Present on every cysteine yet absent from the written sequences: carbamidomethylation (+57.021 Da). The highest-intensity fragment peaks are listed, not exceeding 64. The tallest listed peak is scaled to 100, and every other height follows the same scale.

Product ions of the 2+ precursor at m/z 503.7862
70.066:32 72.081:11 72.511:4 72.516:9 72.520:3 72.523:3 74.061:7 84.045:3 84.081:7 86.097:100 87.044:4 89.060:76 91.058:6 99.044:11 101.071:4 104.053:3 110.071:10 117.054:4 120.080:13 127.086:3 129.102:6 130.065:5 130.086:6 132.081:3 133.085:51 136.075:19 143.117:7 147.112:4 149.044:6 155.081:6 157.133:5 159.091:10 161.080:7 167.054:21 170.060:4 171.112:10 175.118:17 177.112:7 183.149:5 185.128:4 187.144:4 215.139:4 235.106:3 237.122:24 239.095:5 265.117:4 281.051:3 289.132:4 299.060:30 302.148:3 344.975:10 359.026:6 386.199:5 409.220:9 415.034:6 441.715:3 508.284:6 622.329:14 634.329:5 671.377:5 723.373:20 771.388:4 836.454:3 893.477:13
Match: LGLTNVSFR
Est. probability: 99%
Modifications: none | Error: -2.9 ppm | Order taken from the database: S7-F8
Fragment assignments:
* 72.081 = immonium V
* 74.061 = immonium T
* 86.097 = immonium L/I
* 120.080 = immonium F
* 143.117 = a2
* 171.112 = b2
* 175.118 = y1
* 386.199 = internal-GLTN
* 409.220 = y3
* 508.284 = y4
* 622.329 = y5
* 723.373 = y6
* 836.454 = y7
* 893.477 = y8

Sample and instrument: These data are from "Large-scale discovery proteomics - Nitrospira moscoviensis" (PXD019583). This one is from Nitrospira moscoviensis. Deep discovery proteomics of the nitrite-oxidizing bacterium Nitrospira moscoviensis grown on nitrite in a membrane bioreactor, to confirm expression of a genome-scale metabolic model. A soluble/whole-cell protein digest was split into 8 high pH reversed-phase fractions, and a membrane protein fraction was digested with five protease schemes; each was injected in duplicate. Sample details: run type: fraction series; strain: M-1; genome: NZ_CP011801.1; material: cells; medium: NOB mineral salts medium with nitrite; setting: membrane bioreactor, steady state; extract: soluble protein fraction, high pH reversed-phase fractionated; fraction: high pH fraction 8. Cleavage enzyme: trypsin. MS used: Q Exactive.